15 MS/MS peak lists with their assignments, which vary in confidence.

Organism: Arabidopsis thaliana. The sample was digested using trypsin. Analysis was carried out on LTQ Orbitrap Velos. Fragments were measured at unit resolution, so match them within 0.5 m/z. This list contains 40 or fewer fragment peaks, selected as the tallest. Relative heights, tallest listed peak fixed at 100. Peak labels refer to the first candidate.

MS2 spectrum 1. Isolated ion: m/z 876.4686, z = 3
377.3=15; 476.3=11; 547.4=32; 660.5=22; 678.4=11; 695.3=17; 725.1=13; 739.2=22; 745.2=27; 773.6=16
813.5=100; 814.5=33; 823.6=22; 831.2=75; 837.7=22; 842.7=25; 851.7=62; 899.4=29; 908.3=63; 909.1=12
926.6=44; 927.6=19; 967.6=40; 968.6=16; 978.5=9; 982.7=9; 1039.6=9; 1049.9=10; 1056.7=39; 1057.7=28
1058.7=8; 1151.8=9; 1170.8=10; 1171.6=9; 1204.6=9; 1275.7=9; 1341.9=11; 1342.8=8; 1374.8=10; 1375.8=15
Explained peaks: 813.5: y8 | 926.6: y9 +L | 1039.6: y10 +I | 739.2: y15^2 | 831.2: y17^2 +PS | 967.6: b10 | 1151.8: b12 +PS | 851.7: b18^2 | 908.3: b19^2 +L | 773.6: y16-H2O^2 | 842.7: b18-H2O^2 | 814.5: y8 iso1 | 927.6: y9 iso1 | 968.6: b10 iso1
Possible sequences:
1) RPSANGTGILPSPT(fo)GPGILPSPAQGTR, unlikely
2) RPSANGTGLLPSPT(fo)GPGILPSPAQGTR, unlikely
3) RPSANGTGILPS(fo)PTGPGILPSPAQGTR, unlikely

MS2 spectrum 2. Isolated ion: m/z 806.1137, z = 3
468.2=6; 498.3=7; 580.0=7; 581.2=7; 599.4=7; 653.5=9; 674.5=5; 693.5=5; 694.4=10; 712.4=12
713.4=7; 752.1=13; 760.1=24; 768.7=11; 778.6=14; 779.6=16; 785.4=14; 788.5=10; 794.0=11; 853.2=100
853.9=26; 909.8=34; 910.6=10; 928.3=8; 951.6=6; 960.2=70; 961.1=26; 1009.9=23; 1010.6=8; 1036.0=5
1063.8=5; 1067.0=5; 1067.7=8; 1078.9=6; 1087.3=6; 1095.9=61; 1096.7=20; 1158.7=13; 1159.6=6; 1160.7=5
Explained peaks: 853.2: y16^2 | 909.8: y17^2 +I | 960.2: y18^2 +T | 1009.9: y19^2 +V | 1067.0: y20^2 +D | 1095.9: y21^2 +G | 768.7: y22^3 +L | 498.3: b5 | 599.4: b6 +T | 712.4: b7 +I | 581.2: b6-H2O | 694.4: b7-H2O or y12-H2O^2 | 713.4: b7 iso1
Possible sequences:
1) LLGDVTIANGGVM(ox)PNIHS(fo)LLLPK, unlikely

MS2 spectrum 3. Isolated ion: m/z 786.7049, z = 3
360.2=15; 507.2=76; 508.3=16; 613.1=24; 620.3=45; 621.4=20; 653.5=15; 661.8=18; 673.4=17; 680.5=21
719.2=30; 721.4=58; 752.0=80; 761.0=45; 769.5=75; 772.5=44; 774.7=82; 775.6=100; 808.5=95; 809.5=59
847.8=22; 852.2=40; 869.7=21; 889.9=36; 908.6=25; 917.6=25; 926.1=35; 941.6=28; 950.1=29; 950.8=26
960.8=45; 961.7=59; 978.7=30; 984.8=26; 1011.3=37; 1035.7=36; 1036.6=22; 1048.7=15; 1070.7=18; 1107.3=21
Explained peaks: 360.2: y3 +ANR | 507.2: y4 +F | 620.3: y5 +L | 721.4: y6 +T | 808.5: y7 +S | 978.7: y9 +GL | 984.8: y19^2 | 719.2: b14^2 | 653.5: b12-H2O^2 | 917.6: b18-H2O^2 | 1035.7: y10 or b20^2 | 508.3: y4 iso1 | 621.4: y5 iso1 | 809.5: y7 iso1
Possible sequences:
1) FNKPSEN(deam)GEGDFGGLSTLFANR, likely
2) FN(deam)KPSENGEGDFGGLSTLFANR, unlikely

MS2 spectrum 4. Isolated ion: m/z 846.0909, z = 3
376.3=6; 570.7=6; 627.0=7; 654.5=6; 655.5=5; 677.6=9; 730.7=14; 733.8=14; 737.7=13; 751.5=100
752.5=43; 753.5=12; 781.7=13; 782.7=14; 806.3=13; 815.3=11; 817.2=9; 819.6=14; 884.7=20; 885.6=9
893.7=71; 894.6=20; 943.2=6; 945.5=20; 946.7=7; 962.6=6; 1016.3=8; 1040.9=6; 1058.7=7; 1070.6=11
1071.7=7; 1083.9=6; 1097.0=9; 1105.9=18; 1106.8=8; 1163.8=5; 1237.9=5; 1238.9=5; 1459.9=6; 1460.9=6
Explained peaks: 654.5: y6 | 751.5: y7 +P | 376.3: y7^2 | 1070.6: y10 +GFD | 943.2: y18^2 | 1105.9: y21^2 +PLD | 737.7: y21^3 | 1058.7: b11 | 627.0: b13^2 +GH | 677.6: b14^2 +T | 733.8: b15^2 +I | 893.7: b18^2 +GFD | 884.7: b18-H2O^2 | 1097.0: y21-H2O^2 or y21-NH3^2 | 752.5: y7 iso1 | 1071.7: y10 iso1
Possible sequences:
1) GGVLPLDHGPN(deam)GHTIGFDPPEPVGR, likely

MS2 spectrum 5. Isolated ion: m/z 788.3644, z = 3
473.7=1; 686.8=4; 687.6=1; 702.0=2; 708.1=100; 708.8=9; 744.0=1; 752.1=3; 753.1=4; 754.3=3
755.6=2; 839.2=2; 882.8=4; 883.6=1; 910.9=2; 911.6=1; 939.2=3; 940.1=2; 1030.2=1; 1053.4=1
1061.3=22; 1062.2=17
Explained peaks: 839.2: y16^2 | 882.8: y17^2 +S | 939.2: y18^2 +I | 1061.3: y20^2 +PM(ox) | 708.1: y20^3
Possible sequences:
1) LQPM(ox)ISGDGQ(deam)GTTDGEVDKNQR, unlikely
2) LQPM(ox)ISGDGQGTTDGEVDKNQ(deam)R, unlikely
3) LQPM(ox)ISGDGQGTTDGEVDKN(deam)QR, unlikely
4) LQ(deam)PM(ox)ISGDGQGTTDGEVDKNQR, unlikely

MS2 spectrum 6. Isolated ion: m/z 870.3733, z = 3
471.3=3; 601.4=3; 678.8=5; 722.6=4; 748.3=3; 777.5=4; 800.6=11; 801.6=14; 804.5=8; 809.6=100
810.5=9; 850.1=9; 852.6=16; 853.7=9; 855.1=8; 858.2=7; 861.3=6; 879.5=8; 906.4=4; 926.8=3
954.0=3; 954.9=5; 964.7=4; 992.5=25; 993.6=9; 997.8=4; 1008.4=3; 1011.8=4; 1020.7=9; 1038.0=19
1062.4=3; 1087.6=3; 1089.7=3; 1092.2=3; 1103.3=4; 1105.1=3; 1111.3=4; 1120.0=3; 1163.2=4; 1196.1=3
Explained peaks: 601.4: y5 | 748.3: y6 +F | 809.6: y14^2 | 879.5: b7 | 992.5: b8 +L | 800.6: y14-H2O^2 | 861.3: b7-H2O | 993.6: b8 iso1
Possible sequences:
1) (+26)-IMYSNDELPPEQDDTSFYSGM(ox)K, unlikely

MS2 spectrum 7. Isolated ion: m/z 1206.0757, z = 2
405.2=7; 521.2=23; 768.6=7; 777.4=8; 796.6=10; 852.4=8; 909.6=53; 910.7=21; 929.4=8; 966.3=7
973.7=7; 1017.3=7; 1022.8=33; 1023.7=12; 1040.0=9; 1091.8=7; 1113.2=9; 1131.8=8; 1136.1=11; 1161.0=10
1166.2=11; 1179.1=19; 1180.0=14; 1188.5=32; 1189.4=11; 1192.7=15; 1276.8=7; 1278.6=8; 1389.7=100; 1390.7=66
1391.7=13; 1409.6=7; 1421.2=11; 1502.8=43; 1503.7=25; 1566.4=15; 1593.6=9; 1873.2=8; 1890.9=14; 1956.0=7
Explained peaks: 521.2: y4 | 1389.7: y13 | 1502.8: y14 +I | 796.6: b8 | 909.6: b9 +I | 1022.8: b10 +I | 1890.9: b19 | 777.4: y7-NH3 | 768.6: a8 | 1091.8: a11 | 910.7: b9 iso1 | 1023.7: b10 iso1 | 1390.7: y13 iso1 | 1503.7: y14 iso1
Possible sequences:
1) (+26)-FGQVPAGLIIPDPATNDSAPM(ox)EE, unlikely

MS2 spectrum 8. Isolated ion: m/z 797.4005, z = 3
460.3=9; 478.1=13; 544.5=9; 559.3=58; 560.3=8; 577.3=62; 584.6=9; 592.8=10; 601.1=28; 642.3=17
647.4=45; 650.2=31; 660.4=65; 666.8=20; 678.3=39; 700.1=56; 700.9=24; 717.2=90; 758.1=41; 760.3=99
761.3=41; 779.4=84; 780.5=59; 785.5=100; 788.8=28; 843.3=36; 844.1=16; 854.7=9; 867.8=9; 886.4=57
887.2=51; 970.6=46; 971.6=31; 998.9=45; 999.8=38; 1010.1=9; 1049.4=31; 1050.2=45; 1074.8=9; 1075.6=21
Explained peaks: 592.8: y10^2 | 650.2: y11^2 +N | 758.1: y13^2 +TN(deam) | 843.3: y15^2 +AV | 886.4: y16^2 +S | 970.6: y18^2 +PA | 647.4: y18^3 | 998.9: y19^2 +G | 1049.4: y20^2 +T | 700.1: y20^3 | 717.2: b14^2 | 601.1: b6-H2O
Possible sequences:
1) EYTGPASAVTN(deam)NNIQDKDKPVK, unlikely
2) EYTGPASAVTNN(deam)NIQDKDKPVK, unlikely
3) EYTGPASAVTNNNIQ(deam)DKDKPVK, unlikely
4) EYTGPASAVTNNN(deam)IQDKDKPVK, unlikely

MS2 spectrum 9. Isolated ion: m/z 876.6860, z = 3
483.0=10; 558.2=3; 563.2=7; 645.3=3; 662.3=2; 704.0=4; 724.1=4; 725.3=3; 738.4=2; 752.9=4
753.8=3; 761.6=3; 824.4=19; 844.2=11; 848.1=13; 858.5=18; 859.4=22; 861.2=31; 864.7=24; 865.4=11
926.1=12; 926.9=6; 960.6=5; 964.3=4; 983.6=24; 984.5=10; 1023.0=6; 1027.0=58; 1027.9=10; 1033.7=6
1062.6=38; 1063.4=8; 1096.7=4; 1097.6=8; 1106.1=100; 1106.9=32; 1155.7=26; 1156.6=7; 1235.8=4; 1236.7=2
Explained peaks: 563.2: y5 | 662.3: y6 +V | 983.6: y17^2 | 1027.0: y18^2 +S | 1062.6: y19^2 +A | 1106.1: y20^2 +S | 1155.7: y21^2 +V | 1235.8: y22^2 +C(cam) | 824.4: y22^3 | 1033.7: b19^2 | 558.2: b6-H2O
Possible sequences:
1) GTC(cam)VSASNC(cam)ANVC(cam)HN(deam)EGFVGGNC(cam)R, possible
2) GTC(cam)VSASN(deam)C(cam)ANVC(cam)HNEGFVGGNC(cam)R, unlikely
3) GTC(cam)VSASNC(cam)AN(deam)VC(cam)HNEGFVGGNC(cam)R, unlikely

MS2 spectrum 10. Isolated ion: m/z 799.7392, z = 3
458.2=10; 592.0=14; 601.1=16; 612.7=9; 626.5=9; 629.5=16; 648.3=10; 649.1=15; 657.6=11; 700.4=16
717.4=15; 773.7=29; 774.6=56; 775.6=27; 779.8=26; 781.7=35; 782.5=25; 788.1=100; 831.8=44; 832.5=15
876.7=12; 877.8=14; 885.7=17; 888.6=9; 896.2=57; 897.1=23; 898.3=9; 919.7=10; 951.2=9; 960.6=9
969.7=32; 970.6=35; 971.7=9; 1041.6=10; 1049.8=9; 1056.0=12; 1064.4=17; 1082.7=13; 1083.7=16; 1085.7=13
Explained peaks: nothing assigned
Possible sequences: not identified

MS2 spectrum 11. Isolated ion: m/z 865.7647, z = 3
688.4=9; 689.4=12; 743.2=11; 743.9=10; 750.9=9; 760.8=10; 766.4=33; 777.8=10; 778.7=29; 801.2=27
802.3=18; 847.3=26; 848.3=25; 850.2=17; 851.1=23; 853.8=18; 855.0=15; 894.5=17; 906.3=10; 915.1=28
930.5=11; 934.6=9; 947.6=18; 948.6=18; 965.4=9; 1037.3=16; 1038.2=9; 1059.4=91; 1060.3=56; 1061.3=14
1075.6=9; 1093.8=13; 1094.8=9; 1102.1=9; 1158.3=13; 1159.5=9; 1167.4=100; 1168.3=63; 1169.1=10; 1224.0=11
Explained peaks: 766.4: y6 | 894.5: y7 +Q | 965.4: y8 +A | 847.3: y15^2 | 851.1: b16^2 | 915.1: b17^2 +Q | 1037.3: b19^2 +PF | 1093.8: b20^2 +L | 1167.4: b21^2 +F
Possible sequences:
1) YNTHDEAALAIQMGNAQPFLFSR via the M+1 peak, possible
2) EVDSKTTSC(cam)ITTNMIYLTRYAK, unlikely
3) YNTHDEAALAIQMGN(deam)AQPFLFSR, unlikely

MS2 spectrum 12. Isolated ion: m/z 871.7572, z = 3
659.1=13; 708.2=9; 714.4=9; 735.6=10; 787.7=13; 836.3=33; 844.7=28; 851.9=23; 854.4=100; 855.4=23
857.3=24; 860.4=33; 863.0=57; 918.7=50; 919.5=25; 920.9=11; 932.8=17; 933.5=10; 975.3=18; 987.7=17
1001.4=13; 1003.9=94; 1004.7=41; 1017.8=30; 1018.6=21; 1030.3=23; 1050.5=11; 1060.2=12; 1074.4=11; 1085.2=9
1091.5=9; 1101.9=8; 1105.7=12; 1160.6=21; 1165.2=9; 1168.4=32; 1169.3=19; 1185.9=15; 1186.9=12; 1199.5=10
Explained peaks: 1160.6: y12 | 787.7: y16^2 | 918.7: y18^2 +FD | 975.3: y19^2 +I | 1003.9: y20^2 +G | 1060.2: y21^2 +L | 1168.4: y23^2 +S(fo)T
Possible sequences:
1) YDS(fo)TLGIFDADVKPSGETAISVDGK, unlikely
2) YDST(fo)LGIFDADVKPSGETAISVDGK, unlikely
3) (fo)-YDSTLGIFDADVKPSGETAISVDGK, unlikely

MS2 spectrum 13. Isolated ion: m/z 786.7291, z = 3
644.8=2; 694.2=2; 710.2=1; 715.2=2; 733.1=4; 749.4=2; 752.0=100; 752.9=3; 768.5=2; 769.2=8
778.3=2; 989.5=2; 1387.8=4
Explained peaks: 769.2: y6 | 752.0: y13^2 | 1387.8: b13 | 694.2: b13^2
Possible sequences:
1) VAGFVHSRSAEM(ox)VEALYTMNK via the M+2 peak, unlikely

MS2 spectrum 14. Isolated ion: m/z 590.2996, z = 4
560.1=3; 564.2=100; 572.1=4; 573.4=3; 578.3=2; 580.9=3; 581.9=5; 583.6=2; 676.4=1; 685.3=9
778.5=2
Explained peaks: 564.2: y9^2 | 778.5: y13^2 | 685.3: y11^2 or b12-H2O^2
Possible sequences:
1) LAM(ox)QKSQN(deam)AELRSQFEGLYK, unlikely
2) LAM(ox)Q(deam)KSQNAELRSQFEGLYK, unlikely
3) LAM(ox)QKSQ(deam)NAELRSQFEGLYK, unlikely
4) LAM(ox)QKSQNAELRSQ(deam)FEGLYK, unlikely

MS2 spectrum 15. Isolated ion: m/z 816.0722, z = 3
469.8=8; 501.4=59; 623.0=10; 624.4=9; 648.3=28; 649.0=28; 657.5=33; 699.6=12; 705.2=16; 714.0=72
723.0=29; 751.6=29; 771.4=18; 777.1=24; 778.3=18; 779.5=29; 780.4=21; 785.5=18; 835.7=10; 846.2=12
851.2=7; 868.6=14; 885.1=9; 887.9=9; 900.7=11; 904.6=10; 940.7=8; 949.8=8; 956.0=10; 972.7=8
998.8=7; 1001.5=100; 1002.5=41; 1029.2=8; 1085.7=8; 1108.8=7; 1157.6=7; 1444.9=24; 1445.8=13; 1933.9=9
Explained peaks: 904.6: y8 | 1001.5: y9 +P | 501.4: y9^2 | 1157.6: b11 | 623.0: b12^2 +S | 1444.9: b14 +SL | 723.0: b14^2 | 771.4: b15^2 +P | 785.5: b8-NH3 | 657.5: b13-H2O^2 | 714.0: b14-H2O^2 | 1002.5: y9 iso1 | 1445.8: b14 iso1
Possible sequences:
1) AVMVSGKEEPESSLPPSM(ox)DGLLR via the M+1 peak, possible